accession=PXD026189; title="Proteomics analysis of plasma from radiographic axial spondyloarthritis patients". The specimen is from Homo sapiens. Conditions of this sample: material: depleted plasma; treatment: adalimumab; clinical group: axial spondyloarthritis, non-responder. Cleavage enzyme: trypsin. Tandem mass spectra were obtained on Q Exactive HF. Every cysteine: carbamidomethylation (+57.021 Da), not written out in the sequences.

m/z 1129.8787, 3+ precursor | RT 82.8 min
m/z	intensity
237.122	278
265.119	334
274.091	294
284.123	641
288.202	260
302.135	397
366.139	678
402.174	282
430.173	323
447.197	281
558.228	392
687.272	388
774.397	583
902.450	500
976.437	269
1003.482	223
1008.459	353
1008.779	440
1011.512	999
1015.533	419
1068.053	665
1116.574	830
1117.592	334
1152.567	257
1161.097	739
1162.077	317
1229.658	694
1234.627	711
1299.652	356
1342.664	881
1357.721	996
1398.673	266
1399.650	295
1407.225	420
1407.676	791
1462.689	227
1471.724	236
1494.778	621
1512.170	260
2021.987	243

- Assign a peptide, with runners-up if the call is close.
  AGFGNQESEFWLGNENLHQLTLQGNWELR, probability 0.99

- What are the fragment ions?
  288.202 → y2
430.173 → b5-NH3
447.197 → b5
558.228 → b6-NH3
687.272 → b7-NH3
774.397 → y6
902.450 → y7
1011.512 → y17²⁺
1015.533 → y8
1068.053 → y18²⁺
1116.574 → y9
1152.567 → y19-NH3²⁺
1161.097 → y19²⁺
1229.658 → y10
1234.627 → y20²⁺
1342.664 → y22²⁺
1357.721 → y11
1398.673 → y23-NH3²⁺
1462.689 → y24-NH3²⁺
1494.778 → y12
2021.987 → y17

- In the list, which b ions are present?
  b5.

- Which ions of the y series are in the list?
  y2, y6, y7, y8, y9, y10, y11, y12, y17, y18, y19, y20 and y22.